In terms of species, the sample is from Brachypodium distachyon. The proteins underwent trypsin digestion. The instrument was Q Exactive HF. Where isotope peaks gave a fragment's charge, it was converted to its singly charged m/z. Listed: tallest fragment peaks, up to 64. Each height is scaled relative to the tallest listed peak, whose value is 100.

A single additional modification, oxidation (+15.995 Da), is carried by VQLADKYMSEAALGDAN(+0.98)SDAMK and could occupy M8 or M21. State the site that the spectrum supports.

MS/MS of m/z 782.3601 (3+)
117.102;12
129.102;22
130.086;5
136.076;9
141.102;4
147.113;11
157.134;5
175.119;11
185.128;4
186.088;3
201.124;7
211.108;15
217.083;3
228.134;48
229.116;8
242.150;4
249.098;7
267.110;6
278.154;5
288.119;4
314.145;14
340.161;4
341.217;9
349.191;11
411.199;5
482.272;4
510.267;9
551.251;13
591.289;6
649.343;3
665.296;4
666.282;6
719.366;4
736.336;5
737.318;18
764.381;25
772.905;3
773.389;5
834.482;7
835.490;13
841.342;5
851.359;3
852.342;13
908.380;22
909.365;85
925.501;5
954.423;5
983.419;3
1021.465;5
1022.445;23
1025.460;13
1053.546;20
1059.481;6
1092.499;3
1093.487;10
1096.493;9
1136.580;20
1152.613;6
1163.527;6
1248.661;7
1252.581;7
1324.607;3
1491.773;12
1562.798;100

ion(s): y7 at 737.318, y9 at 909.365 and y10 at 1022.445 | fits: M8 | does not fit: M21. The modified site is M8, giving VQLADKYM(+15.99)SEAALGDAN(+0.98)SDAMK.

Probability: 95%
Fragment matches: y1 147.113, y2 278.154, y3 349.191, y5 551.251, y6 666.282, y7 737.318, y8 852.342, y9 909.365, y10 1022.445, y11 1093.487, y20²⁺ 1059.481, b2 228.134, b3 341.217, b11 1252.581, y1-H2O 129.102, y1-NH3 130.086, b2-NH3 211.108, b20-H2O²⁺ 1025.460, int(LA-CO) 157.134, int(LA) 185.128, int(SE) 217.083, int(QL) 242.150, int(SEA) 288.119, Y immonium 136.076